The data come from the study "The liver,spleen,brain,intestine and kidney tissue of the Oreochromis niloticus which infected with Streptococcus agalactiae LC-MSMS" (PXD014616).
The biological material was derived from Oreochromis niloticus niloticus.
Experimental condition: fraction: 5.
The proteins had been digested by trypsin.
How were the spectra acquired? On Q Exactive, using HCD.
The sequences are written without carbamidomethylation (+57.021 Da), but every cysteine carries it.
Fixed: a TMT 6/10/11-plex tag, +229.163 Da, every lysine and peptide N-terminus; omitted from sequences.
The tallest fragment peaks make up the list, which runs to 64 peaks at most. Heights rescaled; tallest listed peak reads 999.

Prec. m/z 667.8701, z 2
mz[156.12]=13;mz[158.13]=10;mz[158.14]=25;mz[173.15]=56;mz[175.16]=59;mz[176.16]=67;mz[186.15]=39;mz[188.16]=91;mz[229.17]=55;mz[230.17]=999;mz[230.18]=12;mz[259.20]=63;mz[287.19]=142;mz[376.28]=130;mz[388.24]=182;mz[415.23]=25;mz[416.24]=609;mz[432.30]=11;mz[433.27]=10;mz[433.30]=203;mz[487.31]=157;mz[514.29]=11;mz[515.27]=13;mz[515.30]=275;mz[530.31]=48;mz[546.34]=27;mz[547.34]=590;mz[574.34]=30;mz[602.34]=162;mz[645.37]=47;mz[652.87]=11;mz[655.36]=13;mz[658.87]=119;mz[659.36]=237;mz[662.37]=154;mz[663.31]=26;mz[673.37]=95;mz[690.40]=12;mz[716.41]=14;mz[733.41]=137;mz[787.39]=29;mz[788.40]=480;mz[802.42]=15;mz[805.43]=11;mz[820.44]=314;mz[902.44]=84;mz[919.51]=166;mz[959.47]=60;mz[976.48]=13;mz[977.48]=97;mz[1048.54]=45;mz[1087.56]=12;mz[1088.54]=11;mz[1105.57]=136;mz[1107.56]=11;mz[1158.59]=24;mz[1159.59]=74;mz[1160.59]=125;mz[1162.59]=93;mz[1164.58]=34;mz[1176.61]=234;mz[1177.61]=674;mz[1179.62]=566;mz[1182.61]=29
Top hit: GEVSADNGK
Confidence in the match: 0.99
Could also be: none close
PTMs: only the fixed ones
Formula: C50[13C]8H97N13[15N]2O20
Theoretical neutral mass: 1333.7243 Da
Share of listed intensity explained: 66%
Backbone bonds with an ion: 8 of 8
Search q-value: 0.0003
Observed mass: 1333.726 Da
Ion assignments:
mz,ion
230.17,whole tag
259.20,a1
287.19,b1
376.28,y1
388.24,a2
416.24,b2
433.30,y2
487.31,a3
515.30,b3
530.31,y3-NH3
547.34,y3
574.34,a4
602.34,b4
655.36,b5-H2O
658.87,parent-H2O^2
659.36,parent-NH3^2
662.37,y4
673.37,b5
733.41,y5
788.40,b6
820.44,y6
902.44,b7
919.51,y7
959.47,b8